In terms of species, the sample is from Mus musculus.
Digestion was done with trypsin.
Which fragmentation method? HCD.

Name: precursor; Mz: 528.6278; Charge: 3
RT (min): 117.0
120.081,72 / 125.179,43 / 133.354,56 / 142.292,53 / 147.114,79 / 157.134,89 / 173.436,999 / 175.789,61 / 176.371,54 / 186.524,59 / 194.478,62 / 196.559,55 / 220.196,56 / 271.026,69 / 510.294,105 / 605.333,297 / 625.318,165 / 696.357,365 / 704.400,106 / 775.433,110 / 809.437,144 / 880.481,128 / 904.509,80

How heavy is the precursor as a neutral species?
M = (m/z − 1.00728) × 3 = 1582.862 Da.

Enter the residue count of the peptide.
Number of residues: 14.

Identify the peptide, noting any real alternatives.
{"KSEFLVALADYSIK": 0.99}

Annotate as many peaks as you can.
147.114 is y1, 510.294 is y4, 625.318 is y5, 696.357 is y6, 809.437 is y7, 880.481 is y8, 605.333 is b5, 704.400 is b6, 775.433 is b7, 120.081 is imm(F)

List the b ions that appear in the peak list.
b5, b6 and b7.

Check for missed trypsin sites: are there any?
The peptide has 1, after K1.